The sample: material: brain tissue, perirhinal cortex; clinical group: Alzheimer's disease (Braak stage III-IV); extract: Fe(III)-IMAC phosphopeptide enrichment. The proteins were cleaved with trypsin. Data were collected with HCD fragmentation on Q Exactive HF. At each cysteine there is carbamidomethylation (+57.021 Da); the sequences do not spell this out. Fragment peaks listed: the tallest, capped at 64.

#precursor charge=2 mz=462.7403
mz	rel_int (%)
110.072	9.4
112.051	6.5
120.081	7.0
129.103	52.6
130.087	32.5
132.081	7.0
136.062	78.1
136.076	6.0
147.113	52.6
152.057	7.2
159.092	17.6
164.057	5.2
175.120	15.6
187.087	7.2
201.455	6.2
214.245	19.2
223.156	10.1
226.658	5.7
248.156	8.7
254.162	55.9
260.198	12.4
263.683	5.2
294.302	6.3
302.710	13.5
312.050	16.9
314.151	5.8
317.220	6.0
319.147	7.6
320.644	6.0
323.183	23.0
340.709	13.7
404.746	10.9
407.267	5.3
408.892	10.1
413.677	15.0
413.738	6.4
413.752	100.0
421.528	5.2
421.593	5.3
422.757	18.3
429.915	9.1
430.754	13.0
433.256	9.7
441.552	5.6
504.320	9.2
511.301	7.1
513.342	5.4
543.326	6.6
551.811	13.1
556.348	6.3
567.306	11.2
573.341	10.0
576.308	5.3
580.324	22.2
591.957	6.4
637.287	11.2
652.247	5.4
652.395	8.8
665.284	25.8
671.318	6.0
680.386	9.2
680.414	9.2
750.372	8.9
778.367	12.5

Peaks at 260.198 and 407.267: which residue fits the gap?
A difference of 147.069 is observed; it matches phenylalanine (F), residue mass 147.068.

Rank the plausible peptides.
RPS(+79.97)PFLK, probability 99%

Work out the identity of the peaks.
120.081 is imm F; 129.103 is y1-H2O; 130.087 is y1-NH3; 147.113 is y1; 254.162 is b2; 260.198 is y2; 323.183 is b3-H3PO4; 407.267 is y3; 413.752 is parent-H3PO4²⁺; 504.320 is y4; 567.306 is b5-H3PO4; 573.341 is y5-H3PO4; 637.287 is a5; 665.284 is b5; 671.318 is y5; 680.386 is b6-H3PO4; 750.372 is a6; 778.367 is b6

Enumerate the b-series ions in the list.
b2, b5 and b6.